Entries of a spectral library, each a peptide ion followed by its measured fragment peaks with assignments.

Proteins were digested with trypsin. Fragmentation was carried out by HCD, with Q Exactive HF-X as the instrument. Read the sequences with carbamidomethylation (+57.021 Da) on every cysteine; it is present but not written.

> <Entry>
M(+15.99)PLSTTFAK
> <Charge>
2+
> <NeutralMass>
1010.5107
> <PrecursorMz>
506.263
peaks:
70.066[56] "P immonium" | 72.082[27] | 74.061[9] "T immonium"
84.045[10] | 84.081[33] "K-NH3 immonium" | 86.097[78] "L/I immonium"
101.071[7] | 102.055[11] | 110.072[35]
113.071[8] | 116.071[10] | 120.081[35] "F immonium"
129.102[100] "y1-H2O+" | 130.087[33] "y1-NH3+" | 136.076[30]
141.102[11] | 147.113[58] "y1+" | 153.103[7]
155.082[8] | 156.077[23] | 159.092[23]
169.098[7] | 170.061[12] | 171.113[9]
173.128[9] | 175.119[40] | 181.097[37] "b2-CH4SO+"
183.150[8] | 200.075[9] | 200.140[8] "y2-H2O+"
201.123[40] "y2-NH3+" | 215.811[11] | 217.100[10] "a2+"
218.150[29] "y2+" | 221.129[20] | 228.070[9]
229.118[11] | 234.145[10] | 244.167[7]
245.096[18] "b2+" | 249.124[9] | 249.158[10]
258.161[13] | 289.133[22] | 294.182[9] "b3-CH4SO+"
297.155[7] | 358.177[10] "b3+" | 365.220[10] "y3+"
432.745[15] "y8++" | 433.722[10] | 436.227[9]
452.223[16] | 459.761[10] | 466.266[12] "y4+"
474.264[73] "prec-CH4SO++" | 489.250[14] | 497.256[8] "prec-H2O++"
567.313[11] "y5+" | 654.346[52] "y6+" | 730.373[8] "b7-CH4SO+"
767.430[19] "y7+" | 783.424[7] | 801.412[8] "b8-CH4SO+"
864.485[15] "y8+"
$$$$
Est. probability: 99%

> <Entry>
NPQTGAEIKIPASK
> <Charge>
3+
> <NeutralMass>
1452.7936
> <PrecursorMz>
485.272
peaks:
101.072[11] "Q immonium" | 102.056[11] "E immonium" | 110.072[15]
115.087[12] | 120.081[40] | 123.117[13]
128.107[14] | 129.066[14] | 129.103[86] "y1-H2O+"
130.087[21] "y1-NH3+" | 136.076[55] | 143.118[12]
147.113[42] "y1+" | 171.113[11] | 175.119[32]
184.072[17] | 185.165[12] | 187.054[12]
196.145[35] | 197.129[32] | 202.107[49]
204.080[20] | 214.155[32] | 216.099[17]
218.150[15] | 224.140[12] | 226.118[12]
232.075[11] | 234.145[14] "y2+" | 244.165[11]
283.144[14] | 284.186[100] | 285.182[52]
296.160[18] | 338.182[10] | 350.193[12]
372.176[10] | 378.753[15] "y7++" | 402.235[50] "y4+"
443.733[24] | 444.244[12] | 447.259[24] "y13+++"
453.914[11] | 468.246[12] | 473.922[14]
475.733[37] | 507.304[20] "y10++" | 515.319[18] "y5+"
520.279[15] | 557.829[26] "y11++" | 566.296[12]
567.301[15] | 584.252[16] | 585.253[21]
613.347[20] "y12-NH3++" | 643.415[11] "y6+" | 656.287[15]
662.332[19] | 663.330[28] | 726.321[13]
727.325[37] | 736.404[14] | 737.403[40]
753.396[14]
$$$$
Est. probability: 99%

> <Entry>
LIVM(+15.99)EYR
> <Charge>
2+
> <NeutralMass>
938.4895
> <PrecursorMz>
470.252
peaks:
70.066[18] | 72.082[19] "V immonium" | 74.061[7]
84.045[3] "E-H2O immonium" | 84.082[17] | 86.097[100] "L/I immonium"
87.056[4] | 88.040[3] | 101.072[4]
102.056[5] "E immonium" | 110.072[6] | 120.081[14]
123.117[2] | 127.087[2] | 129.103[26]
130.087[11] | 131.118[4] | 136.076[11] "Y immonium"
143.118[2] | 145.098[10] | 147.113[12]
152.071[2] | 159.077[3] | 166.086[3]
173.093[4] | 173.129[7] | 175.120[15] "y1+"
185.165[5] "internal IV-CO" | 199.181[61] "a2+" | 200.140[6]
201.124[5] | 213.160[2] "internal IV" | 218.151[3]
227.176[18] "b2+" | 235.108[6] | 247.109[4]
262.141[2] | 265.119[4] | 324.659[7]
325.168[4] "y5-CH4SO++" | 338.183[9] "y2+" | 357.169[9] "y5++"
420.760[4] | 428.763[3] | 436.234[2]
456.233[3] | 467.228[7] "y3+" | 513.790[6]
537.792[5] | 545.288[2] | 550.265[7] "y4-CH4SO+"
551.261[5] | 561.276[3] | 574.280[3]
583.292[4] | 596.796[3] | 610.806[2]
614.262[11] "y4+" | 618.813[3] | 648.312[5]
649.332[27] "y5-CH4SO+" | 682.340[2] | 713.330[20] "y5+"
762.414[3] "y6-CH4SO+"
$$$$
Est. probability: 99%

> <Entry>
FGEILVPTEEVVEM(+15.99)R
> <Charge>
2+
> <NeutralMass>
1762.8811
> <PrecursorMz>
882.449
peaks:
122.831[5] | 129.102[9] | 136.076[11]
147.113[6] | 175.119[8] "y1+" | 185.165[4] "internal LV-CO"
187.072[7] "internal GE" | 197.131[5] | 199.181[5] "internal IL-CO"
200.103[6] | 201.124[4] | 205.097[16] "b2+"
213.160[4] "internal LV" | 219.116[6] | 225.099[10]
227.176[11] "internal IL" | 234.146[5] | 243.134[9] "internal EI"
247.114[3] | 261.162[4] | 300.156[21] "internal GEI"
306.145[5] "a3+" | 322.154[5] "y2+" | 326.244[4] "internal ILV"
334.140[53] "b3+" | 388.191[4] | 399.225[4]
401.219[3] | 402.202[9] | 413.240[13] "internal GEIL"
419.230[15] "a4+" | 429.213[4] "b4-H2O+" | 433.209[8]
447.224[38] "b4+" | 452.218[4] | 501.270[11]
512.311[6] | 515.289[8] | 518.299[7]
532.314[16] "a5+" | 533.323[4] | 542.299[5] "b5-H2O+"
546.293[18] | 553.263[6] "y9++" | 560.308[23] "b5+"
614.356[7] | 631.382[7] "a6+" | 659.377[8] "b6+"
673.264[4] | 693.363[5] | 764.400[4]
778.377[4] "y6+" | 865.449[7] | 978.532[5]
1024.496[5] | 1041.522[88] "y9-CH4SO+" | 1088.507[3]
1100.496[6] | 1105.520[100] "y9+" | 1137.582[3]
1140.590[14] "y10-CH4SO+" | 1204.588[18] "y10+" | 1253.674[9] "y11-CH4SO+"
1317.673[11] "y11+"
$$$$
Est. probability: 99%

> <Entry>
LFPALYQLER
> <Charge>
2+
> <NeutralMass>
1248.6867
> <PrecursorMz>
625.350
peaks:
87.100[5] | 101.072[5] "Q immonium" | 102.056[9] "E immonium"
110.072[14] | 120.081[100] "F immonium" | 123.117[18]
129.103[19] | 130.066[11] | 130.087[6]
136.076[24] "Y immonium" | 141.102[50] "internal PA-CO" | 143.094[5]
143.118[5] | 147.113[10] | 157.134[7] "internal AL-CO"
158.093[4] "y1-NH3+" | 159.092[12] | 169.097[96] "internal PA"
173.129[7] | 175.119[33] "y1+" | 180.102[5]
183.150[4] | 185.128[5] "internal AL" | 187.144[6]
201.123[6] | 202.108[28] | 213.087[4]
215.139[5] | 216.123[4] | 229.118[6]
233.165[96] "a2+" | 249.160[4] | 261.160[23] "b2+"
282.181[32] "internal PAL" | 284.188[9] | 284.683[5]
285.185[5] | 288.204[5] | 294.145[5]
304.163[7] "y2+" | 311.173[4] | 339.166[10]
360.199[4] | 377.202[5] | 382.223[7]
384.736[5] | 391.161[4] | 417.248[15] "y3+"
425.773[6] | 445.242[6] "internal PALY" | 454.192[11]
473.280[4] | 485.290[5] | 495.275[92] "y8++"
526.327[10] | 545.306[21] "y4+" | 589.283[13]
683.421[35] | 708.368[54] "y5+" | 796.516[4]
821.453[56] "y6+" | 892.489[43] "y7+" | 911.522[4]
989.542[78] "y8+"
$$$$
Est. probability: 99%